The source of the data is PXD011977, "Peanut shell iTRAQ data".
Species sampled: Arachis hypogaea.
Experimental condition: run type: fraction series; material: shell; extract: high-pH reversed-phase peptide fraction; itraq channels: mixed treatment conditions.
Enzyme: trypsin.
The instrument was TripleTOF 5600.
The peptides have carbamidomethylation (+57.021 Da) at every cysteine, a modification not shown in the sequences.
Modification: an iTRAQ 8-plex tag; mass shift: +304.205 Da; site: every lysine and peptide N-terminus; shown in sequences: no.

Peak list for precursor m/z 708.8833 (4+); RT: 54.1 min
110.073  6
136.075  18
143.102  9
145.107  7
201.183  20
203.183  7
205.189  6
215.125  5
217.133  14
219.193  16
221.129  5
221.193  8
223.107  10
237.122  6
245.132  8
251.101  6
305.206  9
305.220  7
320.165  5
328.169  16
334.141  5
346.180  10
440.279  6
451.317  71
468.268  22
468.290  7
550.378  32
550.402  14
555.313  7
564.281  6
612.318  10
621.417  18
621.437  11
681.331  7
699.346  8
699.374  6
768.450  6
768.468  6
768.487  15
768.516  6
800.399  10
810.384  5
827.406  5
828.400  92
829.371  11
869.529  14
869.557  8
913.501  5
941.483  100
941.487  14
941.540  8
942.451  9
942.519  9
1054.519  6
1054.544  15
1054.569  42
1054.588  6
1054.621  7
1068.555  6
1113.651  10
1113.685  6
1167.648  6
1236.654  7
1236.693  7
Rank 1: YSGSELLLSYTSNPFTFAVK (almost certain, 99%)
PTMs: only the fixed ones | Chemical formula: C118[13C]14H202N28[15N]2O38 | Monoisotopic mass: 2831.5207 Da | Precursor error: -5.8 ppm | Share of listed intensity explained: 49% | Cleavages seen: 14 of 19 | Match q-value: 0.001 | Neutral mass: 2831.504 Da
Peaks accounted for:
828.400,b5
451.317,y1
1054.569,b7
550.378,y2
468.268,b1
136.075,Y immonium
621.417,y3
768.487,y4
941.487,b6
869.529,y5
1113.651,y7
800.399,a5
223.107,internal SY-CO
612.318,b3
555.313,b2
1236.693,b9-H2O
251.101,internal SY
1167.648,b8
440.279,a1
699.374,b4
564.281,internal PFTFA
810.384,b5-H2O